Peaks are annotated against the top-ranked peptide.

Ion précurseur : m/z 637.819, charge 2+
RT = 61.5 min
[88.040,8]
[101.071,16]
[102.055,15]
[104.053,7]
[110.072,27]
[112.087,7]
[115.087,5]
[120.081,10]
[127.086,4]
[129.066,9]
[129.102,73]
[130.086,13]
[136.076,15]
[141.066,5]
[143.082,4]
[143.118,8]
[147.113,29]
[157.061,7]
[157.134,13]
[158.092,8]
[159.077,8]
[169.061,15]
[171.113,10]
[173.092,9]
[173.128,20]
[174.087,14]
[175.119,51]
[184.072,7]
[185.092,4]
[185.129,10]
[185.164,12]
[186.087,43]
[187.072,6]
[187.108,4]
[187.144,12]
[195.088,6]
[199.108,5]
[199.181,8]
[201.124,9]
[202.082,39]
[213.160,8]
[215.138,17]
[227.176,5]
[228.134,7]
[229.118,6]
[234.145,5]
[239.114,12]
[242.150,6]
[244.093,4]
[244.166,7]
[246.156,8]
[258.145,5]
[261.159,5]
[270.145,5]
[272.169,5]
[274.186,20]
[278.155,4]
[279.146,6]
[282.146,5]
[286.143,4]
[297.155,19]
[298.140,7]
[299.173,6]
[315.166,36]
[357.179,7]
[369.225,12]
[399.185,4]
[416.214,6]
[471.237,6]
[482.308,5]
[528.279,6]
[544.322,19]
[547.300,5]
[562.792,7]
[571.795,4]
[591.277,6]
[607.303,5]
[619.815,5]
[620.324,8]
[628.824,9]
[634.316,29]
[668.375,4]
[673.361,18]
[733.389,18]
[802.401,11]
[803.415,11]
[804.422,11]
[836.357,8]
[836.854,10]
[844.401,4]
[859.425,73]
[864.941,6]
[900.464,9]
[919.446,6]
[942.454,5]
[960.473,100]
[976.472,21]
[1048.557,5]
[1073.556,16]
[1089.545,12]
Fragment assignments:
175.119 → y1
246.156 → y2
544.322 → y5
673.361 → y6
802.401 → y7
859.425 → y8
960.473 → y9
1073.556 → y10
202.082 → b2
315.166 → b3
416.214 → b4
158.092 → y1-NH3
942.454 → y9-H2O
528.279 → y10-H2O 2+
571.795 → y11-H2O 2+
184.072 → b2-H2O
297.155 → b3-H2O
298.140 → b3-NH3
399.185 → b4-NH3
174.087 → a2
299.173 → int GQL
101.071 → imm(Q)
102.055 → imm(E)
112.087 → imm(R-NH3)
Candidates:
  NSLTGEEGQLAR (near certain, 99%)
Chemical formula: C51H87N17O21
Calculated monoisotopic mass: 1273.6262 Da
Matched intensity: 39%
Bond coverage: 8 of 11
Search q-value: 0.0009
Source protein: Sphingosine-1-phosphate phosphatase 1 (SGPP1, Q9BX95)
Protein positions: 111-122
Protein's organism: Homo sapiens
Observed mass: 1273.623 Da
Residues the ladder does not order: N1-S2, G8-L10

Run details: The study covers Homo sapiens and Mus musculus. Protease: trypsin. Spectra were acquired on Q Exactive.